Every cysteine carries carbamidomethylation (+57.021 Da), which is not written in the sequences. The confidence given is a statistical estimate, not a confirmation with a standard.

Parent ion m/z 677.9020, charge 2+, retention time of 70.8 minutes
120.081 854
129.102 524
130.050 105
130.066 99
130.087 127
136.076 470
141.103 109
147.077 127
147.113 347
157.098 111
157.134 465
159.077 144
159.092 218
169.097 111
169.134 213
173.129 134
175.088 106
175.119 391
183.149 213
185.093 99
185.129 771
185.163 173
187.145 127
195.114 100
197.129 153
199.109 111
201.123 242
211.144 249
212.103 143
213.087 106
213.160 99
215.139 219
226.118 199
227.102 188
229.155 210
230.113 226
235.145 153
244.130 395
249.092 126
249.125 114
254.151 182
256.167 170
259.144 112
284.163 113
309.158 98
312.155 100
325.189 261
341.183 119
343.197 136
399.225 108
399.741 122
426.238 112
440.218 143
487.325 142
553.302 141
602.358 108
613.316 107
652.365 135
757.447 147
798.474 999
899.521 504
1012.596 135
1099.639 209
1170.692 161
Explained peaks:
  147.11 y1
  487.33 y4
  602.36 y5
  798.47 y7
  399.74 y7(2+)
  899.52 y8
  1012.60 y9
  1099.64 y10
  1170.69 y11
  185.13 b2
  256.17 b3
  343.20 b4
  129.10 y1-H2O
  130.09 y1-NH3
  229.16 y2-NH3
  325.19 b4-H2O
  157.13 a2
  212.10 AAS-H2O internal
  230.11 AAS internal
  312.16 PVD internal
  399.23 SLTP internal
  440.22 PVDQ internal
  553.30 PVDQL internal
  652.37 PVDQLV internal
Possible peptides:
- LAASLTPVDQLVK [0.99]
Molecular formula: C61H107N15O19
Calculated monoisotopic mass: 1353.7868 Da
Bonds covered: 8 of 12
Residues the ladder does not order: L1-A2, P7-V8, Q10-V12

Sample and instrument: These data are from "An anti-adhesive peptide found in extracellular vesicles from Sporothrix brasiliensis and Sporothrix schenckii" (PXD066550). Sample organism: Sporothrix sp. Digestion: trypsin. Peptides were fragmented with HCD and the spectra were recorded on Orbitrap Exploris 480.